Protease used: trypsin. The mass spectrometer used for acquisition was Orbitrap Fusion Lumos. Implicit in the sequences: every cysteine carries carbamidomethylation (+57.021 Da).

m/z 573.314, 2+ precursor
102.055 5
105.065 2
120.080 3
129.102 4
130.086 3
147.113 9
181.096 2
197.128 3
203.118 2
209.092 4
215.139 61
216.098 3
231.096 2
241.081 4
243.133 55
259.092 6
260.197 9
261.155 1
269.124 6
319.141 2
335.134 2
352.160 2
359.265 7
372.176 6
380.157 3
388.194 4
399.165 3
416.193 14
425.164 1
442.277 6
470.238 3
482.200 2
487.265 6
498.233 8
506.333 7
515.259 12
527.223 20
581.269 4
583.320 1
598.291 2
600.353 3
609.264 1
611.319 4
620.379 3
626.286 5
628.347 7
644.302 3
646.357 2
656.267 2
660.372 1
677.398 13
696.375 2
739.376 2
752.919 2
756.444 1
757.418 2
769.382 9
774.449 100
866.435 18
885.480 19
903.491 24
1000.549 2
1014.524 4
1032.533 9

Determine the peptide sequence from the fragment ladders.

The 2+ precursor ion, m/z 573.314, has neutral mass 1144.613 Da.

y series, C-terminal residue first, counted from water plus a proton (19.018):
y1 147.113: +128.095 = K
y2 260.197: +113.084 = L/I
y3 359.265: +99.068 = V
y4 506.333: +147.068 = F
y5 620.379: +114.046 = N
y6 677.398: +57.019 = G
y7 774.449: +97.051 = P
y8 903.491: +129.042 = E
y9 1032.533: +129.042 = E
From: last y ion; to: whole peptide (MH+); difference: 113.09 = L/I

Beginning at a proton (1.007), read the b ions from the N-terminus:
b2 243.133: +242.126 = a gap that fits E + L/I, or K + N (order open)
b3 372.176: +129.043 = E

For the matched peptide, LEEPGNFVLK, the calculated mass is 1144.613 Da. Caveat: nothing in these steps tells L from I.

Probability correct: 99%
Peak identities:
147.113  y1
260.197  y2
359.265  y3
506.333  y4
620.379  y5
677.398  y6
774.449  y7
903.491  y8
1032.533  y9
243.133  b2
372.176  b3
129.102  y1-H2O
130.086  y1-NH3
660.372  y6-NH3
757.418  y7-NH3
885.480  y8-H2O
1014.524  y9-H2O
215.139  a2
231.096  internal-EE-CO
241.081  internal-EE-H2O
259.092  internal-EE
269.124  internal-PGN
319.141  internal-GNF
416.193  internal-PGNF
515.259  internal-PGNFV
628.347  internal-PGNFVL
102.055  immonium E
120.080  immonium F